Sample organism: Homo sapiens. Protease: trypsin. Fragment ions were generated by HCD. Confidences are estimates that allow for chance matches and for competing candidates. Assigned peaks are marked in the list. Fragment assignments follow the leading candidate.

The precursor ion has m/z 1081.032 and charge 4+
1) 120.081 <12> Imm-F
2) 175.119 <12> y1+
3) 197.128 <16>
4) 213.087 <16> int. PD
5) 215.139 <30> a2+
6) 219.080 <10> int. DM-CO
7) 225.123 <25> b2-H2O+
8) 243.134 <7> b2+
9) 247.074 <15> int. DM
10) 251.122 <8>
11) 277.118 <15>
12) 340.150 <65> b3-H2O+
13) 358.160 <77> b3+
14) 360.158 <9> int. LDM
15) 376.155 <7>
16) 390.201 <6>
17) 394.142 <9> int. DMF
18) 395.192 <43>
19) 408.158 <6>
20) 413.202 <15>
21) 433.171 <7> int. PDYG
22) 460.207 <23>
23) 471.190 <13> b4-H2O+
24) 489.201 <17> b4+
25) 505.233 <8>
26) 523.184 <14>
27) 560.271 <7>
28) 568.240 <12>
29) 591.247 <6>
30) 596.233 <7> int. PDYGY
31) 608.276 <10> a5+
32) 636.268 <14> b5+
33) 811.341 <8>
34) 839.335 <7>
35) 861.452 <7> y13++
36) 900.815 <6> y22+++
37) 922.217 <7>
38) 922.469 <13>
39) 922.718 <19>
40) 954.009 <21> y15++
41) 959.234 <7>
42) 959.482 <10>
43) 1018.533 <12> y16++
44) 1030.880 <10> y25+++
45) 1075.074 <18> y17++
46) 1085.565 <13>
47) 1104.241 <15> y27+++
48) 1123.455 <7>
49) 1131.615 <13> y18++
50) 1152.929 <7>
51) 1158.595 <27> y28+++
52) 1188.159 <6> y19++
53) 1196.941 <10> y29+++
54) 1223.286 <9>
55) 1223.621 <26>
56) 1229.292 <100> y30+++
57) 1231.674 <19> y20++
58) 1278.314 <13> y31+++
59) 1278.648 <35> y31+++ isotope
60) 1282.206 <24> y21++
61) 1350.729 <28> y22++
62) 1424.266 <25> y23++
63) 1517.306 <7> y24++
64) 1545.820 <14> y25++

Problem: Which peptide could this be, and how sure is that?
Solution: ELDMFPDYGYGWFHTSLILEGKNYLQWLTERLTER, 99%

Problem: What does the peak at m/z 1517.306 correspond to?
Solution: You are looking at y24++ at m/z 1517.306, which corresponds to the last 24 residues (WFHTSLILEGKNYLQWLTERLTER), charge 2+.

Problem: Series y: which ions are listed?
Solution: y1, y13, y15, y16, y17, y18, y19, y20, y21, y22, y23, y24, y25, y27, y28, y29, y30 and y31.

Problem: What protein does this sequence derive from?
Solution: D-amino-acid oxidase (DAO, P14920), residues 121 to 155.